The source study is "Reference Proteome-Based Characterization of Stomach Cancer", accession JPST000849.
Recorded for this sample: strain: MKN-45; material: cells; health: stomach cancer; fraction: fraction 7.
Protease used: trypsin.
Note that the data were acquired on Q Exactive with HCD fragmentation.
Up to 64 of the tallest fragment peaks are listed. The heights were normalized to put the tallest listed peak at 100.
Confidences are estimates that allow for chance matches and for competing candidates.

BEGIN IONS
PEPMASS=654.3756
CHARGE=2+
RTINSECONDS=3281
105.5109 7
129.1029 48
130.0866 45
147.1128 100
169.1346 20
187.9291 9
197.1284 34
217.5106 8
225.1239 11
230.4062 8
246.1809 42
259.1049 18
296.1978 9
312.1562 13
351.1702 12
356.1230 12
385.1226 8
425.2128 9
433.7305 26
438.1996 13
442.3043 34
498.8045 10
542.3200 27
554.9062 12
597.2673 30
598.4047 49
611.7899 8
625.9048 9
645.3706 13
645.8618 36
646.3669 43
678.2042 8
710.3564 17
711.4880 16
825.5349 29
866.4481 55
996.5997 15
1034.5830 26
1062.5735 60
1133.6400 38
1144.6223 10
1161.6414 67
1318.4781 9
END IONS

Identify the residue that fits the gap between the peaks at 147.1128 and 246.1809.
The peaks are 99.0681 apart, matching valine (V) with residue mass 99.0684.

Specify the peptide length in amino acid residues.
The peptide is 12 residues long.

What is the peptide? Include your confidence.
(-17.03)-QLSGNNIRPVVK
Conf.: near certain, 99%

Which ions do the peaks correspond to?
147.11 is y1, 1161.64 is b11, 1062.57 is b10, 866.45 is b8, 598.40 is y5, 129.10 is y1-18, 130.09 is y1-17, 646.37 is p-17^2+ iso1, 246.18 is y2, 1133.64 is a11, 645.86 is p-17^2+, 197.13 is a2, 442.30 is y4, 597.27 is b6, 825.53 is y7, 542.32 is y10^2+, 1034.58 is a10, 433.73 is b8^2+, 259.10 is int SGN, 710.36 is b7, 711.49 is y6, 996.60 is y9, 312.16 is b3, 645.37 is p-18^2+, 351.17 is b4-18, 225.12 is b2, 1144.62 is b11-17, 498.80 is y9^2+, 425.21 is b8-17^2+, 296.20 is int PVV

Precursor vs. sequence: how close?
Taking 654.3751 as the calculated m/z, the error equals +0.7 ppm.

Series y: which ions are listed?
y1, y2, y4, y5, y6, y7, y9 and y10.

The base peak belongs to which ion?
Ion y1 is the peak at m/z 147.1128: the last residue (K), charge 1+.

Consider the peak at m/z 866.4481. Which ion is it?
What appears at m/z 866.4481 is b8, namely the first 8 residues (QLSGNNIR), charge 1+.